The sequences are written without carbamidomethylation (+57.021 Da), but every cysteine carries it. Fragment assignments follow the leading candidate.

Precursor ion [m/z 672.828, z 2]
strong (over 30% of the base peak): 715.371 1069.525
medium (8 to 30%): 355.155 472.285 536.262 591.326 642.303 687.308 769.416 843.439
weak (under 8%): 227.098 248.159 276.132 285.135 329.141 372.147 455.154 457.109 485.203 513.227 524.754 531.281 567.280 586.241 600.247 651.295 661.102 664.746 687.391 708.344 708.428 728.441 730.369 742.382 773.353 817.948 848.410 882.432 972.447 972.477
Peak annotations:
mz,ion
531.281,y4
715.371,y6
843.439,y7
972.477,y8
1069.525,y9
276.132,b2
485.203,b4-NH3
Putative IDs:
* FQPEQPSNEIR (99%)
Molecular formula: C58H89N17O20
Calculated mass: 1343.6470 Da
Bond coverage: 5 of 10
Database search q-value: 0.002
Taxon: Mus musculus
Measured neutral mass: 1343.641 Da
Residues the ladder does not order: F1-Q2, P6-S7, N8-R11

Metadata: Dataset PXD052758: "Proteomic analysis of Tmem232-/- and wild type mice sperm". This sample is of Mus musculus origin. Experimental condition: material: sperm from caudal epididymis; time: 8 weeks old; multiplexed genotypes: Tmem232 knockout and wild type. The protease used was trypsin. The measurements were made on timsTOF Pro. The software merged each recognised isotope cluster into one peak at charge 1.